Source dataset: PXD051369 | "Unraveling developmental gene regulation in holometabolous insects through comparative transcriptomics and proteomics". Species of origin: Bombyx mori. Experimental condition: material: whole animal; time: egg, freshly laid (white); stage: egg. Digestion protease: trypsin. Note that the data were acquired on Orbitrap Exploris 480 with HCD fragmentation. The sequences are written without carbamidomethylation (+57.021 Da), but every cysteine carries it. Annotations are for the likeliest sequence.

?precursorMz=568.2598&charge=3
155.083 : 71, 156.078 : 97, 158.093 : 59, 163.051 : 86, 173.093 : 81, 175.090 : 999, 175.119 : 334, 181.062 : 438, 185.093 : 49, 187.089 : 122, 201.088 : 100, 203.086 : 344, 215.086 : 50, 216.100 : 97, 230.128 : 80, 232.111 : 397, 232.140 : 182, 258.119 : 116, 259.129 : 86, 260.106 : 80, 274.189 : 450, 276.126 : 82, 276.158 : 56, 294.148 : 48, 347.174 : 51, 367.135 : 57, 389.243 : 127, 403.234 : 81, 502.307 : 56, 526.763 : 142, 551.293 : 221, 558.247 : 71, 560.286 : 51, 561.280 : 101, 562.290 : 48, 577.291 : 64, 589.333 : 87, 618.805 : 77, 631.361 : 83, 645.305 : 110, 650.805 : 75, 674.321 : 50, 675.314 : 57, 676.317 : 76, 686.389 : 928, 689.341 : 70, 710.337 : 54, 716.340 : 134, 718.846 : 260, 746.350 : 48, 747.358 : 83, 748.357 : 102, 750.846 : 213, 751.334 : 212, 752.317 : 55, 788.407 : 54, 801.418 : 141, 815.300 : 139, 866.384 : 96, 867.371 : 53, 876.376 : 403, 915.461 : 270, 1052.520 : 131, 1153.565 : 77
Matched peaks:
- 158.093: y1-NH3
- 173.093: AE-CO internal
- 175.090: a2
- 175.119: y1
- 185.093: PS internal
- 201.088: AE internal
- 203.086: b2
- 274.189: y2
- 403.234: y3
- 502.307: y4
- 526.763: y9++
- 577.291: y10++
- 589.333: y5
- 618.805: y11-CH4SO++
- 650.805: y11++
- 686.389: y6
- 718.846: y13-CH4SO++
- 750.846: y13++
- 801.418: y7
- 915.461: y8
- 1052.520: y9
- 1153.565: y10
Leading candidate: AMAEM(+15.99)THNDPSVEVR 99%
Molecular formula: C68H111N21O26S2 | Monoisotopic mass: 1701.7451 Da | Precursor error: +7.3 ppm | Termini: one end was not made by the enzyme | Residues the ladder does not order: A1-M2, A3-E4